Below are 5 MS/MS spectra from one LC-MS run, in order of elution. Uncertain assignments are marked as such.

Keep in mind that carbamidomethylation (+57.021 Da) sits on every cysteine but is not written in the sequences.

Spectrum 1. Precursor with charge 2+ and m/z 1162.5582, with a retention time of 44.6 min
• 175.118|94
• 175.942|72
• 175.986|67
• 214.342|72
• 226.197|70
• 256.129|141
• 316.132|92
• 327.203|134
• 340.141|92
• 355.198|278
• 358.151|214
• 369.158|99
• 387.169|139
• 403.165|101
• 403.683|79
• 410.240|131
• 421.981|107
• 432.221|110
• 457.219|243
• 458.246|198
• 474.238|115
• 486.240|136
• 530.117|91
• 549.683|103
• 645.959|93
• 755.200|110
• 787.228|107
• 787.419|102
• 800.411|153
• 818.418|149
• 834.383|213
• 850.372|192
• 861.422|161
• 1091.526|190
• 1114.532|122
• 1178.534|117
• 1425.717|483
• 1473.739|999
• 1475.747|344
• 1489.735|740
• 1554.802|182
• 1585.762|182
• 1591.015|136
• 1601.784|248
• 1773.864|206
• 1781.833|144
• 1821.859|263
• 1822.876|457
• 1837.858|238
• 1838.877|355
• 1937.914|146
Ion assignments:
175.118  y1
256.129  internal PSA
316.132  b3
355.198  internal PSAV
369.158  b4-H2O
387.169  b4
432.221  y3
458.246  a5
486.240  b5
834.383  b8
1178.534  y10
1489.735  y13
1837.858  y16
Top candidate: MPSAVGYQPTLQTEM[+15.9949]GALQER as its M+1 isotope (strong, 85%)
Intensity explained: 26%; Protein: ATP synthase subunit beta (atpD, B0MFM5); Residues: 267-287

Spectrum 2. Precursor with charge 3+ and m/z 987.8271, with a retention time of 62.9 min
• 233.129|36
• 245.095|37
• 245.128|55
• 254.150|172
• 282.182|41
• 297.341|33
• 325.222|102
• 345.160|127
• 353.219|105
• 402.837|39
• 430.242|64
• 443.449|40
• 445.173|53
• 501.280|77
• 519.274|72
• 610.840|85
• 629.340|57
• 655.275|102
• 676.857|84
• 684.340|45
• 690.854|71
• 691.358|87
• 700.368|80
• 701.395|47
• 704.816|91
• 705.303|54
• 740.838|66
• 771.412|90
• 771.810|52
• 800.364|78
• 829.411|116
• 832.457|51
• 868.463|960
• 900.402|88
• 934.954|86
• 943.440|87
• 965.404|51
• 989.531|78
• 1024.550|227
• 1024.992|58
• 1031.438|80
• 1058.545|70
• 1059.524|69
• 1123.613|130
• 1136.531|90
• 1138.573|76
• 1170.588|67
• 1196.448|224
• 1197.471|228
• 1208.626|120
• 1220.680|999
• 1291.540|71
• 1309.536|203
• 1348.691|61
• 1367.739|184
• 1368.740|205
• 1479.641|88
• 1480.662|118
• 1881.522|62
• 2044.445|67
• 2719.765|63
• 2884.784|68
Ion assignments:
245.128  y2-NH3
254.150  internal PVG
345.160  b3
353.219  internal PVGV
430.242  y4
445.173  internal PEM[+15.9949]A
501.280  y5
610.840  y14 2+
629.340  y7
700.368  y8
771.412  y9
868.463  y10
1024.550  y12
1123.613  y13
1196.448  b10
1220.680  y14
1291.540  b11-H2O
1309.536  b11
1367.739  y15
1368.740  y15 M+1
1479.641  b13
Top candidate: ALCPEM[+15.9949]ADYELVAIFPVGVPAAGAAPASR as its M+2 isotope (strong, 90%) or ALCP[+15.9949]EMADYELVAIFPVGVPAAGAAPASR as its M+2 isotope (very weak, 10%)
The fragments leave the site open.
Intensity explained: 58%; Protein: Nitroreductase family protein (HMP0721_2220, E6MJN5); Residues: 132-160

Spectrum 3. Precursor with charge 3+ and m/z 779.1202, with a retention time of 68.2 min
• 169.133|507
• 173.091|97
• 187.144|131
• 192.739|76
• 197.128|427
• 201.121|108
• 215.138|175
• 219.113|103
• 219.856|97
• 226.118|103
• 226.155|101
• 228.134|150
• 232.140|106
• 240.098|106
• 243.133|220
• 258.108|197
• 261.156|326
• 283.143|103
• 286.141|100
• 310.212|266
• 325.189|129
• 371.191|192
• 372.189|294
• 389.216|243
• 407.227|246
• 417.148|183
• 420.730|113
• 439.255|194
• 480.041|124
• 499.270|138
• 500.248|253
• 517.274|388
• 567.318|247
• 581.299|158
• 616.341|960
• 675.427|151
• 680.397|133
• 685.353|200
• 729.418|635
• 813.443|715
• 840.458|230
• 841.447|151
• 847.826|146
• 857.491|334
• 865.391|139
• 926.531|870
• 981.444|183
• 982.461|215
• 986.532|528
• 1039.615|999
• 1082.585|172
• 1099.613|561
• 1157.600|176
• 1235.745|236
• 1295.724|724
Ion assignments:
169.133  internal PV-CO
197.128  internal PV
215.138  internal EI-CO
228.134  internal NI
240.098  internal QE-H2O
243.133  internal EI
258.108  internal QE
261.156  y3
310.212  internal LPV
371.191  internal IQE
372.189  y4-NH3
389.216  y4
407.227  b7 2+
420.730  y8-NH3 2+
439.255  internal PVLE
500.248  y5-NH3
517.274  y5
567.318  internal PVLEQ
616.341  y6
680.397  internal PVLEQI
729.418  y7
813.443  b7
840.458  y8-NH3
857.491  y8
926.531  b8
986.532  y9
1039.615  b9
1082.585  y10-NH3
1099.613  y10
1235.745  b11
1295.724  y12
Top candidate: KISNIQEILPVLEQIVQQGGK as its M+1 isotope (very strong, 99%)
Intensity explained: 78%; Protein: Chaperonin GroEL (groL, E6MF26); Residues: 224-244

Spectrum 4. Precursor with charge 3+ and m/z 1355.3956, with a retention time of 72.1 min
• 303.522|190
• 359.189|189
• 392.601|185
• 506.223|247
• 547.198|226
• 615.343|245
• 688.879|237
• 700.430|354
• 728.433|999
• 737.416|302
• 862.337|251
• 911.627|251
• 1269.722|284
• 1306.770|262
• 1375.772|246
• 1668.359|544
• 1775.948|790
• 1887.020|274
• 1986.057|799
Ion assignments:
359.189  internal GSIT
615.343  b6
700.430  a7
728.433  b7
1269.722  b12
1775.948  y16
1986.057  y18
Top candidate: KGSITQIPILSMPEDDITHPIPDLTGYITEGQIILSR as its M+2 isotope (weak, 60%)

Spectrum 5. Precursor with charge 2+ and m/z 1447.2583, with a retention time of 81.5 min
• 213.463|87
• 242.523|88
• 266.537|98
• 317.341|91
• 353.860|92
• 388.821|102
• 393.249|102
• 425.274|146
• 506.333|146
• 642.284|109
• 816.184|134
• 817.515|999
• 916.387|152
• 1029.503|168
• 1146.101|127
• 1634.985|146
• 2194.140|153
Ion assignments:
393.249  y3
425.274  internal IPTL
506.333  y4
817.515  y7
916.387  b8
Top candidate: INVDEESELAQQFQIMSIPTLLVFK as its M+1 isotope (weak, 55%)

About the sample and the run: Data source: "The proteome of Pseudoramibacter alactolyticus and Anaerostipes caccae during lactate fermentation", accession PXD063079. Species in the dataset: Anaerostipes caccae and Pseudoramibacter alactolyticus. Experimental condition: material: cells; time: mid-exponential phase. The digestion used trypsin. Peptides were fragmented with HCD and the spectra were recorded on Q Exactive.